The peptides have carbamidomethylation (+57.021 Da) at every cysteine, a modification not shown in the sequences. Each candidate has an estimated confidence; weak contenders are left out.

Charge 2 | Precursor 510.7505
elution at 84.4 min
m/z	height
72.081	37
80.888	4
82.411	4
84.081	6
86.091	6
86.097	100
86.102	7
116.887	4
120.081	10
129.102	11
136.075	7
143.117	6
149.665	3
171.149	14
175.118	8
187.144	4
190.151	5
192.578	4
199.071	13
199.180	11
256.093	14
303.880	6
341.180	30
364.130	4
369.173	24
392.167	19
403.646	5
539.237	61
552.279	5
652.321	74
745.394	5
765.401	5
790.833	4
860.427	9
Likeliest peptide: TN(-nh3)GILFCGR [75%]
Observed mass: 1019.486 Da
Assignments: y1 +R 175.118, y3 +CG 392.167, y4 +F 539.237, y5 +L 652.321, y6 +I 765.401, b2 +TN(-nh3) 199.071, b3 +G 256.093, b4 +I 369.173, a4 341.180, imm L/I 86.097, imm F 120.081

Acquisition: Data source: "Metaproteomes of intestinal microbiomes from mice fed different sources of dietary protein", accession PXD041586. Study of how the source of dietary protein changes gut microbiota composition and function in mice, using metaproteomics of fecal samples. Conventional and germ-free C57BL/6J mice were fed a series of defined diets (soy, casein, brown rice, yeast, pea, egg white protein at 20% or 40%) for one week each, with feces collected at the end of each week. Sample details: strain: C57BL/6J; material: feces; treatment: 20% casein protein diet. Peptides were generated by digestion with trypsin. For these measurements the instrument was Q Exactive HF and fragmentation was done by HCD.